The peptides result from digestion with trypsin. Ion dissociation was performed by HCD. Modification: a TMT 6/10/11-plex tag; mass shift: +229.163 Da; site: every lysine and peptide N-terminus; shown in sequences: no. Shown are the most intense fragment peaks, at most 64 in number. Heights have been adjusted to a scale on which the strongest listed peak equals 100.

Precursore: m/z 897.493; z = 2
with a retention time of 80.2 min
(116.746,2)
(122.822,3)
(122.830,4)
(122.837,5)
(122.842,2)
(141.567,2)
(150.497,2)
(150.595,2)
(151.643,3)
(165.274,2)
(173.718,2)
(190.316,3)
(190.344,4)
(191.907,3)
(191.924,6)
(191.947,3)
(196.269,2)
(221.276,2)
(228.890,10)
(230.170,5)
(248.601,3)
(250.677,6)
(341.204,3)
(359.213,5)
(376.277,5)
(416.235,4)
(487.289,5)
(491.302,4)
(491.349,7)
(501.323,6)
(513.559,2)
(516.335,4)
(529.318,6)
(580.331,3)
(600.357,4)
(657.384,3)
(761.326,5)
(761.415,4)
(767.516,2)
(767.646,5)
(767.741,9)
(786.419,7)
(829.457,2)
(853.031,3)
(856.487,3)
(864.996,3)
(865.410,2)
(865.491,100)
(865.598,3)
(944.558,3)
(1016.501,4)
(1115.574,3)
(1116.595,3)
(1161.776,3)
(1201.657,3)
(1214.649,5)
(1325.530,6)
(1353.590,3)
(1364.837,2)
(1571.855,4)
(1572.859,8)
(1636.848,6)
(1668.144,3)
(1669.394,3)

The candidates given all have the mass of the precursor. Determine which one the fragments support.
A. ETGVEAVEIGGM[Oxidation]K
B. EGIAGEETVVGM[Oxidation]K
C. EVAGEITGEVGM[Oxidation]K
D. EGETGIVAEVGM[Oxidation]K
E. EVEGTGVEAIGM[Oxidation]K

B fits best.

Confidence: 99%
Peak identities:
y(1) 376.28
y(3) 580.33
b(1) 359.21
b(2) 416.24
b(3) 529.32
b(4) 600.36
b(5) 657.38
b(6) 786.42
b(9) 1115.57
b(10) 1214.65
y(3)-CH4SO 516.34
y(7)-CH4SO 944.56
y(10)-CH4SO 1201.66
a(3) 501.32
p-CH4SO^2 865.49
cleaved tag 230.17